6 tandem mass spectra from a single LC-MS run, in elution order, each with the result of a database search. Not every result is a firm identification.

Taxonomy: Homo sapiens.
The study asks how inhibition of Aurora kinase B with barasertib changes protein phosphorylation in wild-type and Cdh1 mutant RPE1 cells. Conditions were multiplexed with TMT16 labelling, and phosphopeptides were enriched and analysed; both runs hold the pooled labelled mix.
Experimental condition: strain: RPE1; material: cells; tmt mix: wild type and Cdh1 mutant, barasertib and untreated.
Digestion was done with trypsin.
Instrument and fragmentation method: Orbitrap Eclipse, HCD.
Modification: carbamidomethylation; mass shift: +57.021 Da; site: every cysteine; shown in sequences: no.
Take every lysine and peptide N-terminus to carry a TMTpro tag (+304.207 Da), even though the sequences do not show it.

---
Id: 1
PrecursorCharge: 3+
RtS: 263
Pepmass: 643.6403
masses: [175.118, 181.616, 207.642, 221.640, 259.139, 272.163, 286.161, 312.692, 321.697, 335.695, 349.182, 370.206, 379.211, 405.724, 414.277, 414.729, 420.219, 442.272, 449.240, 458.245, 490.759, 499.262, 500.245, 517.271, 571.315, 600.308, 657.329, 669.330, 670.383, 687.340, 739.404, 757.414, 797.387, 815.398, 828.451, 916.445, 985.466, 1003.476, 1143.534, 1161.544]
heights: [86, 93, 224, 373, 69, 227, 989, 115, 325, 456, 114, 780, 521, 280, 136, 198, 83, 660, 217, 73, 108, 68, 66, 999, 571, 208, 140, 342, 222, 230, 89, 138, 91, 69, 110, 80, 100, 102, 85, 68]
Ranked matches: {"HEVSASTQST[Phospho]PASSR": 0.95}
PTMs: phosphorylation on T10
From protein: Spectrin beta chain, non-erythrocytic 1 (SPTBN1, Q01082)
Species: Homo sapiens
Measured neutral mass: 1927.899 Da
Fragment ions: y_5+ = 517.271; b_2++ = 286.161; b_4-H2O++ = 370.206; b_1+ = 442.272; b_2+ = 571.315; b_4++ = 379.211; b_3++ = 335.695; b_1++ = 221.640; b_5-H2O++ = 405.724; y_7-H3PO4+ = 687.340; b_3+ = 670.383; b_6-H2O++ = 449.240; y_6-H3PO4+ = 600.308; b_5++ = 414.729; b_4+ = 757.414; a_1+ = 414.277; y_3+ = 349.182; b_5+ = 828.451; y_10-H3PO4+ = 1003.476; b_4-H2O+ = 739.404; y_1+ = 175.118; y_4+ = 420.219; y_9-H3PO4+ = 916.445; b_6++ = 458.245; y_8-H3PO4+ = 815.398; y_5++ = 259.139; y_12-H3PO4+ = 1161.544; y_5-H2O+ = 499.262; y_5-NH3+ = 500.245

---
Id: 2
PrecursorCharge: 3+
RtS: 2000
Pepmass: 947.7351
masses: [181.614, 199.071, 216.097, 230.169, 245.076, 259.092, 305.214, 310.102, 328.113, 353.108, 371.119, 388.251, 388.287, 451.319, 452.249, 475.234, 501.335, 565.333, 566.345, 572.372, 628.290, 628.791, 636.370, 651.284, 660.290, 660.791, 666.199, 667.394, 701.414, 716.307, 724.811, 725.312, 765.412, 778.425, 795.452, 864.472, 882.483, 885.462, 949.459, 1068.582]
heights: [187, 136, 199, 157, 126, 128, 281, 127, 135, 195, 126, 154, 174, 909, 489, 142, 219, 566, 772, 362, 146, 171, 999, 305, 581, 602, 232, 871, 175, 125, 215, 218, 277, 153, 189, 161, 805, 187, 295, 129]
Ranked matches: {"M[Oxidation]LAES[Phospho]DES[Phospho]GDEESVSQTDK": 0.95}
PTMs: oxidation on M1, phosphorylation on S5 and phosphorylation on S8
From protein: Oxysterol-binding protein 1 (OSBP, P22059)
Species: Homo sapiens
Measured neutral mass: 2840.183 Da
Fragment ions: b_3+ = 636.370; y_1+ = 451.319; y_3+ = 667.394; y_5+ = 882.483; y_2+ = 566.345; b_2+ = 565.333; b_1+ = 452.249; b_3-CH4SO+ = 572.372; b_6-H3PO4+ = 949.459; cleaved tag = 305.214; b_4+ = 765.412; b_2-CH4SO+ = 501.335; int. SQ = 216.097; y_4+ = 795.452; b_4-CH4SO+ = 701.414; y_5-H2O+ = 864.472; y_4-NH3+ = 778.425; y_7+ = 1068.582; int. EE = 259.092; int. DE = 245.076

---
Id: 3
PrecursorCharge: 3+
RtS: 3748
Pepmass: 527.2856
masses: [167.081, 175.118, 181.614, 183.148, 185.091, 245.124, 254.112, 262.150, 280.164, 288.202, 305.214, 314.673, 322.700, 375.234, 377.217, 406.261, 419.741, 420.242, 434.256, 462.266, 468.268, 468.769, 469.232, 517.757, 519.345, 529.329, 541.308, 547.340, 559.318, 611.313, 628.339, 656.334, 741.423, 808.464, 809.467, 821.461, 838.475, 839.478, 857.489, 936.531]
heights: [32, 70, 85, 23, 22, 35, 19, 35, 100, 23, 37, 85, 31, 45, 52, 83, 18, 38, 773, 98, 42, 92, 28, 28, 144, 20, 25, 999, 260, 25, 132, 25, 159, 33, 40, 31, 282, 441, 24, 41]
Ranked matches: {"ELPPLS[Phospho]PSLSR": 0.99}
PTMs: phosphorylation on S6
From protein: Pleckstrin homology-like domain family B member 1 (PHLDB1, Q86UU1)
Species: Homo sapiens
Measured neutral mass: 1578.835 Da
Fragment ions: b_2+ = 547.340; b_1+ = 434.256; y_8-H3PO4+ = 838.475; y_5+ = 559.318; y_7-H3PO4+ = 741.423; a_2+ = 519.345; y_6-H3PO4+ = 628.339; y_5++ = 280.164; y_4+ = 462.266; y_6-H3PO4++ = 314.673; a_1+ = 406.261; y_1+ = 175.118; y_3+ = 375.234; y_9-H3PO4++ = 468.268; cleaved tag = 305.214; y_2+ = 262.150; y_2-NH3+ = 245.124; int. PS-H2O = 167.081; y_5-H2O+ = 541.308; int. PS = 185.091; b_2-H2O+ = 529.329; y_8-H3PO4++ = 419.741

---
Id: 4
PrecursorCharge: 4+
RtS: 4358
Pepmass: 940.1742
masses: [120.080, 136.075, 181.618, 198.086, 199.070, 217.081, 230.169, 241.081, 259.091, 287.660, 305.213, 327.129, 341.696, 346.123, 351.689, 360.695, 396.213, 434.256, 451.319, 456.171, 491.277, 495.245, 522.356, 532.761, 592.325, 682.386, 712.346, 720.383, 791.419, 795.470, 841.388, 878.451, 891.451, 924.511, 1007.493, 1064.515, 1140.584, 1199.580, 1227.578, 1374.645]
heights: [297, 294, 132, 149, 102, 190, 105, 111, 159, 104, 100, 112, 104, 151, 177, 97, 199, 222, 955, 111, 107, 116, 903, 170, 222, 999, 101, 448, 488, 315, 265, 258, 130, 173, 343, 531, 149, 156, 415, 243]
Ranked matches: {"EGTQASEGYFSQS[Phospho]QEEEFAQSEELCAK": 0.65, "EGTQASEGYFS[Phospho]QSQEEEFAQSEELCAK": 0.30}
Positional isomers that this scan does not fully resolve.
From protein: Drebrin (DBN1, Q16643)
Species: Homo sapiens
Measured neutral mass: 3756.668 Da
Fragment ions, assuming the first: y_3+ = 682.386; y_1+ = 451.319; y_2+ = 522.356; b_8+ = 1064.515; b_5+ = 791.419; b_4+ = 720.383; b_9+ = 1227.578; b_7+ = 1007.493; y_4+ = 795.470; imm. F = 120.080; imm. Y = 136.075; b_6+ = 878.451; b_10+ = 1374.645; b_3+ = 592.325; b_1+ = 434.256; int. SE = 217.081; y_5+ = 924.511; int. EE = 259.091; a_9+ = 1199.580; int. SEE = 346.123; y_7+ = 1140.584; int. EE-H2O = 241.081; b_2+ = 491.277; y_3++ = 341.696; int. SE-H2O = 199.070; cleaved tag = 305.213

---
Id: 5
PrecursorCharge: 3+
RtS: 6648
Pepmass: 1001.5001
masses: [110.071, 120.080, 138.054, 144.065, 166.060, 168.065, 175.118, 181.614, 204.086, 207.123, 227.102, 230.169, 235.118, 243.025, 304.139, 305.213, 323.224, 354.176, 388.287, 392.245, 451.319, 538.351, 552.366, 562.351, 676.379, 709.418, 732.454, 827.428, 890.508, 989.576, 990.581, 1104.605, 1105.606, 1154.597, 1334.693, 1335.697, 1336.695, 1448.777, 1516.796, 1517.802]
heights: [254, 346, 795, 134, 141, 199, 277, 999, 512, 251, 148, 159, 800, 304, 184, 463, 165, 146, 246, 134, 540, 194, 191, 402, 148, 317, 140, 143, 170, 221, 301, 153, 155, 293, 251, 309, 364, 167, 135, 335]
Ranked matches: {"SGLFTNTEPHS[Phospho]ITEDVTISAVMLR": 0.95}
PTMs: phosphorylation on S11
From protein: Nuclear pore complex protein Nup107 (NUP107, P57740)
Species: Homo sapiens
Measured neutral mass: 3001.478 Da
Fragment ions: cleaved tag = 305.213; b_3+ = 562.351; y_12+ 13C2 = 1336.695; imm. F = 120.080; b_4+ = 709.418; y_12+ 13C = 1335.697; b_8+ = 1154.597; y_1+ = 175.118; imm. H = 110.071; y_12+ = 1334.693; y_9+ = 989.576; y_8+ = 890.508; y_10+ 13C = 1105.606; y_10+ = 1104.605; y_6+ = 676.379; y_15-H3PO4++ = 827.428; y_14-H3PO4+ = 1516.796; b_1+ = 392.245

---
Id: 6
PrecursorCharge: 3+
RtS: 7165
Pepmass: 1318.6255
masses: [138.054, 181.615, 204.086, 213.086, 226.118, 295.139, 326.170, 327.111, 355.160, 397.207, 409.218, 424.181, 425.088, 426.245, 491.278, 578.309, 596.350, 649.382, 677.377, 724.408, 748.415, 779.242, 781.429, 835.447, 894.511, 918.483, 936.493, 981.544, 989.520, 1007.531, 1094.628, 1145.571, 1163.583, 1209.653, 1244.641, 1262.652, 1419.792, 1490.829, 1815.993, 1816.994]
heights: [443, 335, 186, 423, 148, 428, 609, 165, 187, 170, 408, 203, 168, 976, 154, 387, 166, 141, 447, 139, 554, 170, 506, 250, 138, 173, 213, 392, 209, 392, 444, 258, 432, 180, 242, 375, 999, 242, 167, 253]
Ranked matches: {"GESVASTASS[Phospho]VPCS[Phospho]PQEPDLAPLDLSLGGAGIPGPR": 0.60, "GESVASTAS[Phospho]SVPCS[Phospho]PQEPDLAPLDLSLGGAGIPGPR": 0.35}
Positional isomers that this scan does not fully resolve.
From protein: Coiled-coil domain-containing protein 9B (CCDC9B, Q6ZUT6)
Species: Homo sapiens
Measured neutral mass: 3952.855 Da
Fragment ions, assuming the first: y_15+ = 1419.792; y_4+ = 426.245; int. PDL = 326.170; b_5+ = 748.415; y_9+ = 781.429; b_4+ = 677.377; y_12+ = 1094.628; b_10-H3PO4+ = 1163.583; int. PD = 213.086; y_4-NH3+ = 409.218; y_11+ = 981.544; b_8+ = 1007.531; b_3+ = 578.309; b_11-H3PO4+ = 1262.652; y_19+ 13C = 1816.994; b_6+ = 835.447; y_16+ = 1490.829; b_7+ = 936.493; b_8-H2O+ = 989.520; int. PQE = 355.160; y_13+ = 1209.653; b_7-H2O+ = 918.483; int. PDLA = 397.207; int. PCS[Phospho]PQE = 779.242; int. PCS[Phospho] = 425.088; y_19+ = 1815.993; y_6+ = 596.350; b_2+ = 491.278; int. PQ = 226.118; a_4+ = 649.382; y_8+ = 724.408; y_10+ = 894.511